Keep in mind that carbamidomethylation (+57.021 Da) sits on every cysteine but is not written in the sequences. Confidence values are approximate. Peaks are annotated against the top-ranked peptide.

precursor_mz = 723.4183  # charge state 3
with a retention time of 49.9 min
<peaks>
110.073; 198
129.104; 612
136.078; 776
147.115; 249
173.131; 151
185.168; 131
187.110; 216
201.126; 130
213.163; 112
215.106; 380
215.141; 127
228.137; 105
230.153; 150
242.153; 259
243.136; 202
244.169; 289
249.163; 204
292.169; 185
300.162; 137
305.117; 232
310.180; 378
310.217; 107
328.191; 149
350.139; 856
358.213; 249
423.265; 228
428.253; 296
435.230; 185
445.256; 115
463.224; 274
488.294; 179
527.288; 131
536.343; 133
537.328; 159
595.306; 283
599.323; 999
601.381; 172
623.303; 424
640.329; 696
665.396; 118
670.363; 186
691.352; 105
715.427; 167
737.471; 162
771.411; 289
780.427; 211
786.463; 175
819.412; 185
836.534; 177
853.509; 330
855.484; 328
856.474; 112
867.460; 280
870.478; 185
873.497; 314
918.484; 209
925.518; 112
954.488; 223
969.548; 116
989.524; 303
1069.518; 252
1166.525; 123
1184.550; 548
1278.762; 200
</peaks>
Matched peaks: 147.115 [y1 +K], 599.323 [y7], 300.162 [y7^2], 670.363 [y8 +A], 771.411 [y9 +T], 870.478 [y10 +V], 969.548 [y11 +V], 1278.762 [y14 +PIV], 853.509 [y18^2], 350.139 [b3 +N[+0.9840]AY], 463.224 [b4 +I], 129.104 [y1-H2O], 187.110 [y2-NH3], 435.230 [a4], 310.217 [internal-PIV], 428.253 [internal-PTTK], 136.078 [imm Y]
Peptide candidates:
1. N[+0.9840]AYIPTTKPIVVVTAPGPGSGK, probability 90%
Molecular formula: C99H162N24O30
Error: +20.4 ppm
Explained intensity: 37%
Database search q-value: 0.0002
Neutral mass: 2167.233 Da
Order not fixed by the main ion series: N1-Y3, P5-K8, P9-V11, P16-G21

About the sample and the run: Sample conditions: material: bacterial cells; medium: meat simulation medium; time: exponential growth phase. Digest: trypsin. Instrument: Q Exactive HF-X, HCD.